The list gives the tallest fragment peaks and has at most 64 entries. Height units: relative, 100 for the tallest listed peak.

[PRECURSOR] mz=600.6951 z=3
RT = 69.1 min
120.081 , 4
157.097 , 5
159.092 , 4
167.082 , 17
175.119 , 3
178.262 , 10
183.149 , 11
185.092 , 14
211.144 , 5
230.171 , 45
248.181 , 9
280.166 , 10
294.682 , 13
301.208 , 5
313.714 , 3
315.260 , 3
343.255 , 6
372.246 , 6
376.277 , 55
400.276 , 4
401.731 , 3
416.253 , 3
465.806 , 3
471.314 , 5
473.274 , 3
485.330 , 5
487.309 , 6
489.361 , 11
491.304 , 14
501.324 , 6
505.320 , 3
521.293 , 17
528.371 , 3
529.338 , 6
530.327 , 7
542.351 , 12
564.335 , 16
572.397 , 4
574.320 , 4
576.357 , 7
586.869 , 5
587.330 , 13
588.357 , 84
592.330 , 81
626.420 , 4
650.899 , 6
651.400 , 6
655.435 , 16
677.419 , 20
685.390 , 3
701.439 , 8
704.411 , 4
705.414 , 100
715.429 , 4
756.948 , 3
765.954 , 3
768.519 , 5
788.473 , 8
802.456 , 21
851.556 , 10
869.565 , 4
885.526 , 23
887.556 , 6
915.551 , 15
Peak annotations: 376.28 is y1 +K[TMT6plex] | 491.30 is y2 +D | 588.36 is y3 +P | 294.68 is y3++ | 701.44 is y4 +L | 788.47 is y5 +S | 885.53 is y6 +P | 521.29 is b3 +[TMT6plex]-FGS | 592.33 is b4 +A | 705.41 is b5 +I | 915.55 is b7 +PI | 416.25 is b2-H2O | 574.32 is b4-H2O | 564.34 is a4 | 677.42 is a5 | 887.56 is a7 | 157.10 is internal PS-CO | 167.08 is internal PS-H2O | 183.15 is internal IP-CO | 185.09 is internal PS | 211.14 is internal IP | 120.08 is imm F | 230.17 is intact tag
Call: [TMT6plex]-FGSAIPIPSLPDK[TMT6plex] (confident, 99%)
PTMs: a TMT 6/10/11-plex tag on the N-terminus and a TMT 6/10/11-plex tag on K13
Calculated monoisotopic mass: 1799.0599 Da
Share of listed intensity explained: 69%
Cleavages seen: 9 of 12
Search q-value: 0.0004
Residues the ladder does not order: F1-S3, P6-I7

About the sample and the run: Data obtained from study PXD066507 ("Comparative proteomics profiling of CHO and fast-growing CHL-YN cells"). The sample under study is from Cricetulus griseus. Conditions of this sample: tmt channels: CHO-K1-IgG cells, CHL-YN-IgG cells, lung tissue (triplicates); fraction: 24. Enzyme: trypsin. Acquired on Orbitrap Fusion Lumos with HCD.